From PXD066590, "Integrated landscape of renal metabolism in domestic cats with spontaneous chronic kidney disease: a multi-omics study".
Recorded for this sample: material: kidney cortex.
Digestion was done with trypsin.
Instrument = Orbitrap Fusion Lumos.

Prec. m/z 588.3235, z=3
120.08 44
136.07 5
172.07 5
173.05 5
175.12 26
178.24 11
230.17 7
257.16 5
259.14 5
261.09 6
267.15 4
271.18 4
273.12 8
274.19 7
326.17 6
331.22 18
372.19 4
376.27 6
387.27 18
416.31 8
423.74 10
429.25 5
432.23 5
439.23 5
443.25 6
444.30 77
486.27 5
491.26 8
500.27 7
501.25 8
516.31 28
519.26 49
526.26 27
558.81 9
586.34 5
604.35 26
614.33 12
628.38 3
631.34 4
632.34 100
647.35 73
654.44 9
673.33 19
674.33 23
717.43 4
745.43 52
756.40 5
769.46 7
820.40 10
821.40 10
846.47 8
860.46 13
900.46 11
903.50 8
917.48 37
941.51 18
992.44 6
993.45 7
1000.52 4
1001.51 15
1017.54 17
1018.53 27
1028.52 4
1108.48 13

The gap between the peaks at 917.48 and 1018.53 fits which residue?
It works out to 101.05, which fits threonine (T) (residue mass 101.05).

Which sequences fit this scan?
(tmt)-DSSLLTGNVMELVR
ID confidence: 99%

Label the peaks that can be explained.
172.07 is GN internal; 175.12 is y1; 230.17 is cleaved tag; 257.16 is y2-NH3; 261.09 is ME internal; 273.12 is TGN internal; 274.19 is y2; 372.19 is TGNV internal; 387.27 is y3; 432.23 is b2; 491.26 is a3; 501.25 is b3-H2O; 516.31 is y4; 519.26 is b3; 604.35 is a4; 614.33 is b4-H2O; 632.34 is b4; 647.35 is y5; 717.43 is a5; 745.43 is b5; 846.47 is b6; 860.46 is y7; 900.46 is y8-NH3; 903.50 is b7; 917.48 is y8; 1000.52 is b8-NH3; 1001.51 is y9-NH3; 1017.54 is b8; 1018.53 is y9

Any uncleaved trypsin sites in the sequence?
No.

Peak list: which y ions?
y1, y2, y3, y4, y5, y7, y8 and y9.